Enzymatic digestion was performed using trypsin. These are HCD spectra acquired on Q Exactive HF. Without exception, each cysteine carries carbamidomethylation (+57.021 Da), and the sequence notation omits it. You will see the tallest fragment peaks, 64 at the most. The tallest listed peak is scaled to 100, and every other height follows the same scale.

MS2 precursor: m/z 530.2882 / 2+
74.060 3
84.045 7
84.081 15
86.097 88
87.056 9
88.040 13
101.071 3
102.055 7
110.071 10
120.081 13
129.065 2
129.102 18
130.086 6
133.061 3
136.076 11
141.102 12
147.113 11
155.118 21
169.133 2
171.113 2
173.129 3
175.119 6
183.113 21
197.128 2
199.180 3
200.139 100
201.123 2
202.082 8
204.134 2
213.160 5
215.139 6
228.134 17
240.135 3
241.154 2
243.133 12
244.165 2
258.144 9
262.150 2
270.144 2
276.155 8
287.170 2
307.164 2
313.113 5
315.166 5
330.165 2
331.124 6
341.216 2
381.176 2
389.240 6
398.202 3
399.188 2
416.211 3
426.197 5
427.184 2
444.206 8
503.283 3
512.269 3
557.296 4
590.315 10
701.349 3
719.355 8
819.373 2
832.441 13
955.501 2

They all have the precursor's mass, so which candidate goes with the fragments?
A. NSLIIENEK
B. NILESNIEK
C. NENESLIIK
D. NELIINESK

The answer is B, NILESNIEK. Looking at matched b and y ions, we get 4 for A, 10 for B, 1 for C and 2 for D.

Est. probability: 0.99
Interpreted peaks: 84.045 E-H2O immonium, 84.081 K-NH3 immonium, 86.097 L/I immonium, 87.056 a1, 102.055 E immonium, 129.102 y1-H2O, 130.086 y1-NH3, 147.113 y1, 200.139 a2, 202.082 internal SN, 215.139 internal LE-CO, 228.134 b2, 243.133 internal LE, 258.144 y2-H2O, 276.155 y2, 313.113 internal ESN-H2O, 315.166 internal SNI, 330.165 internal LES, 331.124 internal ESN, 341.216 b3, 389.240 y3, 444.206 internal LESN, 503.283 y4, 557.296 b5, 590.315 y5, 701.349 y6-H2O, 719.355 y6, 832.441 y7